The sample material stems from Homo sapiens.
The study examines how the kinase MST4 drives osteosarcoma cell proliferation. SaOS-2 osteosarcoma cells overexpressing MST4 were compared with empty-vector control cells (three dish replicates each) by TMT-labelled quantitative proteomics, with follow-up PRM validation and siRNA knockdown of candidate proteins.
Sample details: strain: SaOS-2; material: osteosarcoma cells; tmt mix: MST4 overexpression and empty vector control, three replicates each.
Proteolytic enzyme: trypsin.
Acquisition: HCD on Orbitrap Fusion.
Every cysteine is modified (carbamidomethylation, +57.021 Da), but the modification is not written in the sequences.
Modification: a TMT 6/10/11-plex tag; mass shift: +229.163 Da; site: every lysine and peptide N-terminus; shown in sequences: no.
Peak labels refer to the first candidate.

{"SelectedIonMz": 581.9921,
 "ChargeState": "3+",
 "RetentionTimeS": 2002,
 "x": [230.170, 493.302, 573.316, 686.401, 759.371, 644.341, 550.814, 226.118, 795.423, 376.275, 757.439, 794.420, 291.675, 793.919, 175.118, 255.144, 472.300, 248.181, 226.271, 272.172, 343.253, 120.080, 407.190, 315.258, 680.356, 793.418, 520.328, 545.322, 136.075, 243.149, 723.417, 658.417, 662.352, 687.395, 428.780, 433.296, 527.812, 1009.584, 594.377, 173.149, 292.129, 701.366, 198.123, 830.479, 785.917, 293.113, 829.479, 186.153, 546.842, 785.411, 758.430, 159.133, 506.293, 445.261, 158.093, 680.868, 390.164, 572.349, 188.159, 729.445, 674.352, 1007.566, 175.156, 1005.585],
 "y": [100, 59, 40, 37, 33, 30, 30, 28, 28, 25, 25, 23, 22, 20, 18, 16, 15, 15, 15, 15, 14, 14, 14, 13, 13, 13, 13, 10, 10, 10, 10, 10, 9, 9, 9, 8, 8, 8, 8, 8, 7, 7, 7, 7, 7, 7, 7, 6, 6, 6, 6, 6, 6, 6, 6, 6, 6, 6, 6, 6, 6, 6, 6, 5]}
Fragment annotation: 175.118 y1; 272.172 y2; 428.780 y5²⁺; 493.302 y6²⁺; 550.814 y7²⁺; 701.366 y10²⁺; 343.253 b1; 472.300 b2; 644.341 b4; 759.371 b5; 680.356 b8²⁺; 158.093 y1-NH3; 255.144 y2-NH3; 315.258 a1; 230.170 intact tag
Suggested sequence: IEGDN(+0.98)ENKLPR
Estimated confidence: almost certain
Formula: C69[13C]8H128N18[15N]2O25
Calculated mass: 1742.9569 Da
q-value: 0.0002
From protein: RNA-binding protein FXR1 (FXR1, P51114)
Protein's organism: Homo sapiens
Observed mass: 1742.954 Da